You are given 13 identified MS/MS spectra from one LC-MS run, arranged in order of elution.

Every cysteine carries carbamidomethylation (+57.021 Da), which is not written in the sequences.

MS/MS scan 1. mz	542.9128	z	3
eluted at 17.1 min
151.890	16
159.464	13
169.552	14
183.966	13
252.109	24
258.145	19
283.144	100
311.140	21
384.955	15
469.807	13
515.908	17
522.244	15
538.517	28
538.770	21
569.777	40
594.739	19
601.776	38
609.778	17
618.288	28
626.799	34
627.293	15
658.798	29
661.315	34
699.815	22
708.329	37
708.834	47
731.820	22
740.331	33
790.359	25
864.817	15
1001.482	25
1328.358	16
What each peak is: {"661.315": "y5", "790.359": "y6", "601.776": "y9(2+)", "658.798": "y10(2+)", "740.331": "y11(2+)", "311.140": "b2", "258.145": "y2-NH3", "569.777": "y9-CH4SO(2+)", "626.799": "y10-CH4SO(2+)", "708.329": "y11-CH4SO(2+)", "283.144": "a2", "708.834": "y11-CH4SO(2+) M+1"}
Best match: FYNHM(+15.99)KEEEQQK
Conf.: 0.90
Other candidates: n/a
Mass error: +1.3 ppm
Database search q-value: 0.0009

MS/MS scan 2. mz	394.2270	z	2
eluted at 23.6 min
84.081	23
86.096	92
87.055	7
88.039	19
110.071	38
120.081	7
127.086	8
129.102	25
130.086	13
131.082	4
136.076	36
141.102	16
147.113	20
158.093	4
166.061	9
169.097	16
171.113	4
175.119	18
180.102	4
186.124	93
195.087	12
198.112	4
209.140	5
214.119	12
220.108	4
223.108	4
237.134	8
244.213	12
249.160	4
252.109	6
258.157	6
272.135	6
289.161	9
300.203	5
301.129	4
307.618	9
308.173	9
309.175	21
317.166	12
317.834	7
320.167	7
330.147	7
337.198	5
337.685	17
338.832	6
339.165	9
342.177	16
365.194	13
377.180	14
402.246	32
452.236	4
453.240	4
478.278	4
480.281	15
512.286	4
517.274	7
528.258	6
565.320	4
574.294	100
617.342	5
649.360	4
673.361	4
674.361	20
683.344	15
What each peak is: {"147.113": "y1", "480.281": "y4", "617.342": "y5", "309.175": "y5(2+)", "674.361": "y6", "337.685": "y6(2+)", "171.113": "b2", "308.173": "b3", "365.194": "b4", "478.278": "b5", "129.102": "y1-H2O", "130.086": "y1-NH3", "337.198": "a4", "252.109": "GHG internal", "84.081": "immonium K-NH3", "86.096": "immonium L/I", "110.071": "immonium H", "136.076": "immonium Y"}
Best match: IGHGIYK
Conf.: 0.99
Other candidates: n/a
Mass error: +0.8 ppm
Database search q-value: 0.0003
Probably mixed in: NVGDINR, 2+, precursor 394.21. Ions: y1 175.119, b2 214.119, y2 289.161, y3 402.246, y4 517.274, y5 574.294, y6 673.361

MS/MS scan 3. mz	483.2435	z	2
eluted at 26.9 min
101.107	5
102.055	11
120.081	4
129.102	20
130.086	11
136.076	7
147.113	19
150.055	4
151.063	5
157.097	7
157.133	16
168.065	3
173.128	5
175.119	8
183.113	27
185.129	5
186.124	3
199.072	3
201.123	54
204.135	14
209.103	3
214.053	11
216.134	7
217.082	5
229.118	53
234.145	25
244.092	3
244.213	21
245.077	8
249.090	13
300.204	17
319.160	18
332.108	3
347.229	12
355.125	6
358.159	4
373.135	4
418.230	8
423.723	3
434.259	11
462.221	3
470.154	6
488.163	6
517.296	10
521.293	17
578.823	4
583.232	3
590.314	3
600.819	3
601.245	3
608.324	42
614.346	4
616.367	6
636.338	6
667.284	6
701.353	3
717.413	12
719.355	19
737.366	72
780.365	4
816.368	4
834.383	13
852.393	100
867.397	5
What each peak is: {"147.113": "y1", "234.145": "y2", "347.229": "y3", "434.259": "y4", "521.293": "y5", "608.324": "y6", "737.366": "y7", "852.393": "y8", "229.118": "b2", "358.159": "b3", "129.102": "y1-H2O", "130.086": "y1-NH3", "216.134": "y2-H2O", "590.314": "y6-H2O", "719.355": "y7-H2O", "834.383": "y8-H2O", "601.245": "b6-H2O", "201.123": "a2", "199.072": "ES-H2O internal", "217.082": "ES internal", "245.077": "DE internal", "332.108": "DES internal", "101.107": "immonium K", "102.055": "immonium E"}
Best match: LDESSSLSK
Conf.: 0.99
Other candidates: n/a
Mass error: +1.2 ppm
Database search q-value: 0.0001

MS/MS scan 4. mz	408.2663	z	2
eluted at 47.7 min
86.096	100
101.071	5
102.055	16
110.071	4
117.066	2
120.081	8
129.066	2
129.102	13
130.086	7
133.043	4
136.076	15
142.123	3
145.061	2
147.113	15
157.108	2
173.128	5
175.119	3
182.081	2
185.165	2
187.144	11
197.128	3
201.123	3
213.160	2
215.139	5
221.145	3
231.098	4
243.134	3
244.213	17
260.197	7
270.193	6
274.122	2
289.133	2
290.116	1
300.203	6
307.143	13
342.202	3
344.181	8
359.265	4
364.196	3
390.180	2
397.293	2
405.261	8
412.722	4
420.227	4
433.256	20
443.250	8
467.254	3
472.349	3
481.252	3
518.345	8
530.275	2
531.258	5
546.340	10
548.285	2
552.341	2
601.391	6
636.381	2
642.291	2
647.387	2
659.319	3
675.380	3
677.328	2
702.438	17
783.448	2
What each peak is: {"147.113": "y1", "260.197": "y2", "359.265": "y3", "472.349": "y4", "601.391": "y5", "702.438": "y6", "215.139": "b2", "344.181": "b3", "129.102": "y1-H2O", "130.086": "y1-NH3", "197.128": "b2-H2O", "187.144": "a2", "185.165": "IV-CO internal", "213.160": "IV internal", "231.098": "TE internal", "243.134": "EI internal", "342.202": "EIV internal", "443.250": "TEIV internal", "86.096": "immonium L/I", "102.055": "immonium E"}
Best match: ITEIVIK
Conf.: 0.99
Other candidates: n/a
Mass error: +2.0 ppm
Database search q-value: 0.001
Probably mixed in: RLYLEQICK, 3+, precursor 408.23. Ions: b2 270.193, y2 307.143, y3 420.227, b3 433.256, b4 546.340, y4 548.285, b5 675.380, y5 677.328

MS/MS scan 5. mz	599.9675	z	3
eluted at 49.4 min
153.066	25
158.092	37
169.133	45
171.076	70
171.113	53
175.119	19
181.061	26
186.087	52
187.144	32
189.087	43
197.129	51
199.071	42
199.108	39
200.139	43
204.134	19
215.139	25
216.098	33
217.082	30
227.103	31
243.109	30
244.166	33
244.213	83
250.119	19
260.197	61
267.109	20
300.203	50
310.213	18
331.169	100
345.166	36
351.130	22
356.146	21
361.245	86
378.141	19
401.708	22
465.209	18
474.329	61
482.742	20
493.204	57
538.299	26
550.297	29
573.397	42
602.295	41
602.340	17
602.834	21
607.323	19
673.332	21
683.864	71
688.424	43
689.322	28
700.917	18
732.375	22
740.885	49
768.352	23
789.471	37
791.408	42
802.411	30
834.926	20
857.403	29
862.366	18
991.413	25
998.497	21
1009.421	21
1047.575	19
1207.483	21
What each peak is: {"260.197": "y2", "361.245": "y3", "474.329": "y4", "573.397": "y5", "688.424": "y6", "789.471": "y7", "683.864": "y11(2+)", "740.885": "y12(2+)", "791.408": "y13(2+)", "834.926": "y14(2+)", "217.082": "b2", "1009.421": "b8", "732.375": "y12-NH3(2+)", "199.071": "b2-H2O", "862.366": "b7-H2O", "991.413": "b8-H2O", "1207.483": "b10-H2O", "189.087": "a2"}
Best match: ESTNYREETDVITIK
Conf.: 0.99
Other candidates: n/a
Mass error: +0.8 ppm
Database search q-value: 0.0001

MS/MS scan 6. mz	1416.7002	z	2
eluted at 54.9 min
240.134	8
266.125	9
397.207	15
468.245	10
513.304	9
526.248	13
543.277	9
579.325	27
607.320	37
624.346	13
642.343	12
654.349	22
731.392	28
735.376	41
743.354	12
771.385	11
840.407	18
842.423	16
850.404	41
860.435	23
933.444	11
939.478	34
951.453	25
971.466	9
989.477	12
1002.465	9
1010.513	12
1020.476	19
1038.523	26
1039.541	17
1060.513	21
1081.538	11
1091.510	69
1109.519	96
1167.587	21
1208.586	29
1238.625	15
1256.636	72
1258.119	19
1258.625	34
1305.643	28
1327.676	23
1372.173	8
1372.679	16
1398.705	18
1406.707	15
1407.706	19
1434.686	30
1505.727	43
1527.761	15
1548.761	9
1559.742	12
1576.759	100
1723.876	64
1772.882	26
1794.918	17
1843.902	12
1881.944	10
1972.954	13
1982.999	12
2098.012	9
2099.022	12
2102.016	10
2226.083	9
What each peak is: {"731.392": "y7", "860.435": "y8", "989.477": "y9", "1060.513": "y10", "1256.636": "y12", "1327.676": "y13", "1398.705": "y14", "1527.761": "y15", "1723.876": "y17", "1794.918": "y18", "1881.944": "y19", "1982.999": "y20", "2098.012": "y21", "2226.083": "y22", "607.320": "b5", "735.376": "b6", "850.404": "b7", "951.453": "b8", "1109.519": "b10", "1305.643": "b12", "1434.686": "b13", "1505.727": "b14", "1576.759": "b15", "1772.882": "b17", "1843.902": "b18", "1972.954": "b19", "2102.016": "b20", "1208.586": "b23(2+)", "1258.119": "b24(2+)", "1372.173": "b26(2+)", "842.423": "y8-H2O", "971.466": "y9-H2O", "1238.625": "y12-H2O", "933.444": "b8-H2O", "1020.476": "b9-H2O", "1091.510": "b10-H2O", "1559.742": "b15-NH3", "579.325": "a5", "1548.761": "a15", "1407.706": "p-H2O(2+)", "240.134": "AAP internal", "266.125": "QH internal", "397.207": "APVE internal", "468.245": "PVEAA internal", "526.248": "PVAEE internal", "654.349": "PVAEEK internal", "1258.625": "b24(2+) M+1", "1372.679": "b26(2+) M+1", "2099.022": "y21 M+1"}
Best match: LLDQHQDTSAPVEAAPVAEEKGEVVEA
Conf.: 0.99
Other candidates: n/a
Mass error: +1.2 ppm
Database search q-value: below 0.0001

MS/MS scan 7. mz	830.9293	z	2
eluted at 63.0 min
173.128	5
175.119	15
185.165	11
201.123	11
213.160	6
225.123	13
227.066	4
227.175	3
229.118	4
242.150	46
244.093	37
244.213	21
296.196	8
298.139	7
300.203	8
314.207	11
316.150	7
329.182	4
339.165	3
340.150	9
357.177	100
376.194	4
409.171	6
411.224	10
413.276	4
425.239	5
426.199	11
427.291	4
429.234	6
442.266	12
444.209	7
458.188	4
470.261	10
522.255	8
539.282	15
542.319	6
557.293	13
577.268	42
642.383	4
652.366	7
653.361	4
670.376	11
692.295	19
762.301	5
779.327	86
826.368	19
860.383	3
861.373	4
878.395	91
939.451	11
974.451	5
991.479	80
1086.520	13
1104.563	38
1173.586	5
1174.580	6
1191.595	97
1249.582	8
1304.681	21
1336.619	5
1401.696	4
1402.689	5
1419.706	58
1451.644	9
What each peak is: {"175.119": "y1", "376.194": "y3", "577.268": "y5", "692.295": "y6", "779.327": "y7", "878.395": "y8", "991.479": "y9", "1104.563": "y10", "1191.595": "y11", "1304.681": "y12", "1419.706": "y13", "242.150": "b2", "357.177": "b3", "470.261": "b4", "557.293": "b5", "670.376": "b6", "762.301": "y7-NH3", "860.383": "y8-H2O", "861.373": "y8-NH3", "974.451": "y9-NH3", "1173.586": "y11-H2O", "1401.696": "y13-H2O", "1402.689": "y13-NH3", "225.123": "b2-NH3", "339.165": "b3-H2O", "340.150": "b3-NH3", "539.282": "b5-H2O", "652.366": "b6-H2O", "329.182": "a3", "442.266": "a4", "642.383": "a6", "173.128": "IS-CO internal", "201.123": "IS internal", "227.175": "LL internal", "229.118": "DI internal", "244.093": "QD internal", "296.196": "ISL-H2O internal", "298.139": "DIS-H2O internal", "314.207": "ISL internal", "316.150": "DIS internal", "413.276": "SLLV internal", "427.291": "ISLL internal", "429.234": "DISL internal", "444.209": "QDIS internal", "1174.580": "y11-H2O M+1"}
Best match: IQDISLLVSDSNSNR
Conf.: 0.99
Other candidates: n/a
Mass error: +0.8 ppm
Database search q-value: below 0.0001
Probably mixed in: VLNSYFIGQDSTYR, 2+, precursor 831.91. Ions: b2 213.160, y7 826.368, y8 939.451, y9 1086.520, y10 1249.582, y11 1336.619

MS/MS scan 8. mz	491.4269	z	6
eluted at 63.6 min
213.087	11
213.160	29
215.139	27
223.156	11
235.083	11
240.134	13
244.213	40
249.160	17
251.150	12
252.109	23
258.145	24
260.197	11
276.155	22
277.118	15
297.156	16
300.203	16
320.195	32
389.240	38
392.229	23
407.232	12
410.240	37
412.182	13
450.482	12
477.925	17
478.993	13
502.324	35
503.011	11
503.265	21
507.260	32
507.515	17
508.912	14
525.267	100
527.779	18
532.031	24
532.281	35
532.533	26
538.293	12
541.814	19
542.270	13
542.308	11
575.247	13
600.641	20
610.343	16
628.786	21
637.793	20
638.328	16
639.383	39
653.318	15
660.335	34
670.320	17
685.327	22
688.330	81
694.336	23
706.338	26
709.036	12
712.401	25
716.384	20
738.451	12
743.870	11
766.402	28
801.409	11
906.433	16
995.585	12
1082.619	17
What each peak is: {"276.155": "y2", "389.240": "y3", "502.324": "y4", "639.383": "y5", "320.195": "y5(2+)", "738.451": "y6", "995.585": "y9", "1082.619": "y10", "541.814": "y10(2+)", "610.343": "y11(2+)", "407.232": "y11(3+)", "716.384": "y13(2+)", "477.925": "y13(3+)", "638.328": "y17(3+)", "709.036": "y19(3+)", "706.338": "b6", "258.145": "y2-H2O", "297.156": "b3-H2O", "410.240": "b4-H2O", "525.267": "b5-H2O", "688.330": "b6-H2O", "801.409": "b7-H2O", "213.087": "PD internal", "213.160": "IV internal", "223.156": "HI-CO internal", "251.150": "HI internal", "252.109": "NH internal"}
Best match: EGKLDYIVLNHTEPDHSGSLVHILEK
Conf.: 0.90
Other candidates: n/a
Mass error: +1.3 ppm
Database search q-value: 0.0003

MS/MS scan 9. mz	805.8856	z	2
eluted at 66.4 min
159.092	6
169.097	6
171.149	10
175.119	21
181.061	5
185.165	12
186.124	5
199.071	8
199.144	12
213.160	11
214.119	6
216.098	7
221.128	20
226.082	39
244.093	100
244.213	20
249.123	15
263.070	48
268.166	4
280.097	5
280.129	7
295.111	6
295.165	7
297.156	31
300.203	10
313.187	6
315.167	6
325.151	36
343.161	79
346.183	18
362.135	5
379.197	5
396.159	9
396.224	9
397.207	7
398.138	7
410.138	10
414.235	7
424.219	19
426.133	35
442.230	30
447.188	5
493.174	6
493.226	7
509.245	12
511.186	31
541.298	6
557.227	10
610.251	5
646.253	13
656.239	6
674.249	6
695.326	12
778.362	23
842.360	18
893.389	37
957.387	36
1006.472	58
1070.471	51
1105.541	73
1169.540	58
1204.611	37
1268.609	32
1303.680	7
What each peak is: {"175.119": "y1", "346.183": "y3", "509.245": "y4", "695.326": "y5", "842.360": "y6", "957.387": "y7", "1070.471": "y8", "1169.540": "y9", "1268.609": "y10", "244.093": "b2", "343.161": "b3", "442.230": "b4", "541.298": "b5", "778.362": "y6-CH4SO", "893.389": "y7-CH4SO", "1006.472": "y8-CH4SO", "1105.541": "y9-CH4SO", "1204.611": "y10-CH4SO", "1303.680": "y11-CH4SO", "226.082": "b2-H2O", "325.151": "b3-H2O", "424.219": "b4-H2O", "216.098": "a2", "315.167": "a3", "414.235": "a4", "171.149": "VV-CO internal", "185.165": "VI-CO internal", "186.124": "NV-CO internal", "199.144": "VV internal", "213.160": "VI internal", "214.119": "NV internal", "263.070": "DM(+15.99) internal", "313.187": "NVV internal", "159.092": "immonium W"}
Best match: ENVVVIDM(+15.99)WYGNR
Conf.: 0.99
Other candidates: n/a
Mass error: +0.5 ppm
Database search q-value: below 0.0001

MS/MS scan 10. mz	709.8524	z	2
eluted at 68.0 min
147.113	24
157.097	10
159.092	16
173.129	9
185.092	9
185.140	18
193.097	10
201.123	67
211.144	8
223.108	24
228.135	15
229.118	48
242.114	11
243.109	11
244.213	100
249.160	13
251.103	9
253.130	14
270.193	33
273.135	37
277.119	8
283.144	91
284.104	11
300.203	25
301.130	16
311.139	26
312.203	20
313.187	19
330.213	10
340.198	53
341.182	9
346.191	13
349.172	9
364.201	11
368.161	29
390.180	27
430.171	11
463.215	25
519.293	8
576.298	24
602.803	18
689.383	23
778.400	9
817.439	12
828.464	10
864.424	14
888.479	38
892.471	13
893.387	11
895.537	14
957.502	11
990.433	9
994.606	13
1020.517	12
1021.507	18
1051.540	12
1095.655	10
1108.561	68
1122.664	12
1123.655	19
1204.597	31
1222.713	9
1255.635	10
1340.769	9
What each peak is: {"147.113": "y1", "349.172": "y3", "463.215": "y4", "576.298": "y5", "689.383": "y6", "817.439": "y7", "888.479": "y8", "1051.540": "y9", "1108.561": "y10", "1255.635": "y11", "311.139": "b2", "368.161": "b3", "283.144": "a2", "313.187": "AQL internal"}
Best match: YFGYAQLLNSDK
Conf.: 0.99
Other candidates: n/a
Mass error: +1.7 ppm
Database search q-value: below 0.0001

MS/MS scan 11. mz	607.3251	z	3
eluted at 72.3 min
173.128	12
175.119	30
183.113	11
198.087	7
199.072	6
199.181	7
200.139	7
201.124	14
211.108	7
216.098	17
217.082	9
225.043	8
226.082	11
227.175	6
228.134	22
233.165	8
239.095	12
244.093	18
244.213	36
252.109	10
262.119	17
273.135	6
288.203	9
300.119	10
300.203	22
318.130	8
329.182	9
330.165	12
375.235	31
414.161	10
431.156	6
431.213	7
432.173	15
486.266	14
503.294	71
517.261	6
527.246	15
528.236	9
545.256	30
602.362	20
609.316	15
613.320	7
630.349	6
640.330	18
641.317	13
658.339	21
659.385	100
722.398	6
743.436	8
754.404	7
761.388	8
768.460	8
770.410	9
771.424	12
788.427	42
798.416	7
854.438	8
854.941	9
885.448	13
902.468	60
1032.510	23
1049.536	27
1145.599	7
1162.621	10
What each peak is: {"175.119": "y1", "288.203": "y2", "375.235": "y3", "503.294": "y4", "602.362": "y5", "659.385": "y6", "788.427": "y7", "902.468": "y8", "1049.536": "y9", "1162.621": "y10", "228.134": "b2", "329.182": "b3", "545.256": "b5", "658.339": "b6", "771.424": "b7", "486.266": "y4-NH3", "770.410": "y7-H2O", "885.448": "y8-NH3", "1032.510": "y9-NH3", "1145.599": "y10-NH3", "211.108": "b2-NH3", "527.246": "b5-H2O", "640.330": "b6-H2O", "641.317": "b6-NH3", "754.404": "b7-NH3", "200.139": "a2", "517.261": "a5", "630.349": "a6", "173.128": "SI-CO internal", "183.113": "SI-H2O internal", "198.087": "NT-H2O internal", "199.072": "SE-H2O internal", "199.181": "IL-CO internal", "201.124": "SI internal", "216.098": "NT internal", "217.082": "SE internal", "226.082": "NE-H2O internal", "227.175": "IL internal", "244.093": "NE internal", "262.119": "FN internal", "300.119": "TSE-H2O internal", "318.130": "TSE internal", "330.165": "SEI internal", "431.213": "TSEI internal", "432.173": "NTSE internal"}
Best match: INTSEILFNEGVQSIR
Conf.: 0.99
Other candidates: n/a
Mass error: +3.2 ppm
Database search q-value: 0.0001

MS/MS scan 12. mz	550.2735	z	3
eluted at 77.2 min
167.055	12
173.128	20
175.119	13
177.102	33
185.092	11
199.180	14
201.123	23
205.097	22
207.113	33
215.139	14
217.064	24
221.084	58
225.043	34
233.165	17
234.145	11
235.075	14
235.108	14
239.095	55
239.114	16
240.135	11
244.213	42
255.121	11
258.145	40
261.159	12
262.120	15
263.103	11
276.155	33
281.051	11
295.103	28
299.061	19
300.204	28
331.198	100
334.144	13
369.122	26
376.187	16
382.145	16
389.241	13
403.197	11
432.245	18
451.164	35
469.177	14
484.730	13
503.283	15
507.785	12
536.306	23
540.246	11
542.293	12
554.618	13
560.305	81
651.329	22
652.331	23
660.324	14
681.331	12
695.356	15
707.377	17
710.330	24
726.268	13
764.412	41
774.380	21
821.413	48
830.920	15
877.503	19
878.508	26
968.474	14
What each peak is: {"234.145": "y2", "331.198": "y3", "432.245": "y4", "503.283": "y5", "560.305": "y6", "707.377": "y7", "821.413": "y9", "968.474": "y10", "235.108": "b2", "382.145": "b3", "469.177": "b4", "681.331": "b6", "542.293": "y6-H2O", "451.164": "b4-H2O", "207.113": "a2", "262.120": "FGG internal", "334.144": "M(+15.99)SV internal"}
Best match: SFM(+15.99)SVIFGGFGATPSK
Conf.: 0.99
Other candidates: n/a
Mass error: +1.2 ppm
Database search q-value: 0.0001

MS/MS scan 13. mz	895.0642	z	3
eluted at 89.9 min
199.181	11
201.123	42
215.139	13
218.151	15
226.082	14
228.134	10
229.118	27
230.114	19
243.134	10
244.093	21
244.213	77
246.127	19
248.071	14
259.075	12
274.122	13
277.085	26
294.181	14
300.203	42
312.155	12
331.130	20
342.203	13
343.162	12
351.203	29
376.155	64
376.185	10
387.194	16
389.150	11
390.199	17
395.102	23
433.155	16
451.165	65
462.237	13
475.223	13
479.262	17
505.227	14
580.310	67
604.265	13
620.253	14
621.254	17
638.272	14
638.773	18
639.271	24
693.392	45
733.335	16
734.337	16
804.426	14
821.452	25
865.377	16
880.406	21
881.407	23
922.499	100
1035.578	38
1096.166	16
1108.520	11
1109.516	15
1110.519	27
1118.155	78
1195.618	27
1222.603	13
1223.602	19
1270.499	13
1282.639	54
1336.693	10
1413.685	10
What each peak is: {"294.181": "y2", "351.203": "y3", "479.262": "y4", "580.310": "y5", "693.392": "y6", "821.452": "y7", "922.499": "y8", "1035.578": "y9", "1195.618": "y10", "1282.639": "y11", "1413.685": "y12", "229.118": "b2", "376.155": "b3", "475.223": "b4", "604.265": "b5", "865.377": "b7", "1270.499": "b10", "462.237": "y4-NH3", "804.426": "y7-NH3", "312.155": "b3-CH4SO", "201.123": "a2", "215.139": "IT internal", "226.082": "EN-H2O internal", "230.114": "TQ internal", "244.093": "EN internal", "246.127": "CI-CO internal", "248.071": "SC internal", "259.075": "EM(+15.99)-H2O internal", "274.122": "CI internal", "277.085": "EM(+15.99) internal", "343.162": "VEN internal"}
Best match: DLM(+15.99)VENFEM(+15.99)EMSCITQITQGFK
Conf.: 0.98
Other candidates: n/a
Mass error: +0.8 ppm
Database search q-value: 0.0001

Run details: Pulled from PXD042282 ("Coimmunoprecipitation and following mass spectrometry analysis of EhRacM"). Organism of origin: Entamoeba histolytica HM-1:IMSS. Sample conditions: strain: HM-1:IMSS; material: trophozoites; genotype: empty vector (pEhEx-HA mock); treatment: DSP crosslinking; medium: BIS medium; extract: anti-HA co-immunoprecipitation eluate. The protein sample was treated with trypsin for digestion. Note that the instrument was Orbitrap Fusion Lumos.